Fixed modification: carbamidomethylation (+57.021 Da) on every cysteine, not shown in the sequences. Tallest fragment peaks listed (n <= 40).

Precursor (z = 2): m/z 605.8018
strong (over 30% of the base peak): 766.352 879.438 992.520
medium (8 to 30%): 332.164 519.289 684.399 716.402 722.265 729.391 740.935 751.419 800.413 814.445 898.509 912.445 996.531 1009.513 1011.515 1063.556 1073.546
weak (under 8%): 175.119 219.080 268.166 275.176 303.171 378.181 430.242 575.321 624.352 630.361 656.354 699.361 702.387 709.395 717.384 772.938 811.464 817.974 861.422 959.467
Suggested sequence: M(+15.99)ALICSAVSSR
Est. probability: 0.99
Other possibilities: none found
Chemical formula: C48H87N15O17S2
Calculated mass: 1209.5846 Da
Precursor error: +3.7 ppm
Bonds covered: 6 of 10
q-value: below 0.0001
Source protein: Glucosephosphate-mutase GPM2 (BN1205_009980, B9PVD0)
Protein positions: 369-379
Protein's organism: Toxoplasma gondii
Observed mass: 1209.589 Da
Order not shown by the fragments: C5-S6, A7-S10
Explained peaks: y1 at 175.119 | y5 at 519.289 | y7 at 766.352 | y8 at 879.438 | y9 at 992.520 | y10 at 1063.556 | b2 at 219.080 | b3 at 332.164 | y4-H2O at 430.242 | y8-H2O at 861.422 | b3-CH4SO at 268.166

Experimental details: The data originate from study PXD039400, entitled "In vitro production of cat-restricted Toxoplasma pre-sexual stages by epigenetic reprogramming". The study covers Homo sapiens and Toxoplasma gondii RH. The digesting enzyme was trypsin. The experiment used Q Exactive HF as its mass spectrometer.